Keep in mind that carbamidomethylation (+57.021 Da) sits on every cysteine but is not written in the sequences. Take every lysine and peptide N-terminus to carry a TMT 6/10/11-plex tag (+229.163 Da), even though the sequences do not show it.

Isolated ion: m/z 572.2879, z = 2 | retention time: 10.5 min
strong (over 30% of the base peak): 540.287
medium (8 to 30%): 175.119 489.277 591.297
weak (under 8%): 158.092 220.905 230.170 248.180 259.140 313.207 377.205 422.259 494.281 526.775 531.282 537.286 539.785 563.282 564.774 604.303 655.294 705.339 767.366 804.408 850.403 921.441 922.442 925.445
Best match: M[Oxidation]YN[Deamidated]GGVTR
Confidence: almost certain
Error: +1.7 ppm
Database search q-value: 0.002
Order not shown by the fragments: G4-T7
Fragment ions: 540.287 is p-CH4SO^2+; 489.277 is y5; 591.297 is b3-CH4SO; 175.119 is y1; 259.140 is y2-NH3; 230.170 is cleaved tag; 655.294 is b3; 158.092 is y1-NH3; 804.408 is b6-CH4SO; 563.282 is p-H2O^2+; 767.366 is y7; 377.205 is b1; 705.339 is b5-CH4SO; 604.303 is y6

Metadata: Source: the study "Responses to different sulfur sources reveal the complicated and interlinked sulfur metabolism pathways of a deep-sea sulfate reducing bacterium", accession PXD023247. The sample was prepared from Oceanidesulfovibrio marinus. Recorded for this sample: run type: fraction series; strain: CS1; material: cells. The enzyme used for digestion was trypsin. Instrument used: Q Exactive Plus. Fragmentation used: HCD.